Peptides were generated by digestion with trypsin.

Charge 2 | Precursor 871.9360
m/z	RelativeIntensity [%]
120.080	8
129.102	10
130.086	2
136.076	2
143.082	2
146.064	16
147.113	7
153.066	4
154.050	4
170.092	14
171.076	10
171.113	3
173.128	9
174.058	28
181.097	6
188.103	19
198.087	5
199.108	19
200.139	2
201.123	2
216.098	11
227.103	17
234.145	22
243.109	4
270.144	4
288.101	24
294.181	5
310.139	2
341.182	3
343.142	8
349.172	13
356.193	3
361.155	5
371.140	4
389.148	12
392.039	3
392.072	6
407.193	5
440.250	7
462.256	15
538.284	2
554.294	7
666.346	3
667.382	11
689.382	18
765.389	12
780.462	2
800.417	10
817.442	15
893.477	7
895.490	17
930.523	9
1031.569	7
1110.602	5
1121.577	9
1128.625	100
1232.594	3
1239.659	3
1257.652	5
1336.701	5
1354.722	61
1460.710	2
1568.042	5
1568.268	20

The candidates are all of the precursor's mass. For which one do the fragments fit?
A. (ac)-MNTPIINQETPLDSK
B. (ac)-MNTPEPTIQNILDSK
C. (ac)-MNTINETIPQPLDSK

Choose B, (ac)-MNTPEPTIQNILDSK. Per candidate, the matched b and y ions number 9 for A, 13 for B and 8 for C.

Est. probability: 99%
Ion assignments: 1128.63 -> y10 | 1354.72 -> y12 | 174.06 -> b1 | 288.10 -> b2 | 234.15 -> y2 | 188.10 -> internal NT-CO | 199.11 -> internal TP | 689.38 -> y6 | 227.10 -> internal PE | 146.06 -> a1 | 462.26 -> y4 | 817.44 -> y7 | 349.17 -> y3 | 389.15 -> b3 | 216.10 -> internal NT | 800.42 -> y7-NH3 | 129.10 -> y1-H2O | 930.52 -> y8 | 554.29 -> internal PTIQN | 147.11 -> y1 | 440.25 -> internal PTIQ | 1031.57 -> y9 | 181.10 -> internal TP-H2O | 361.16 -> a3 | 1336.70 -> y12-H2O | 198.09 -> internal NT-H2O | 371.14 -> b3-H2O | 243.11 -> internal QN | 1239.66 -> y11-H2O | 666.35 -> internal PEPTIQ | 171.11 -> internal TP-CO | 356.19 -> internal IQN | 130.09 -> y1-NH3 | 538.28 -> internal PEPTI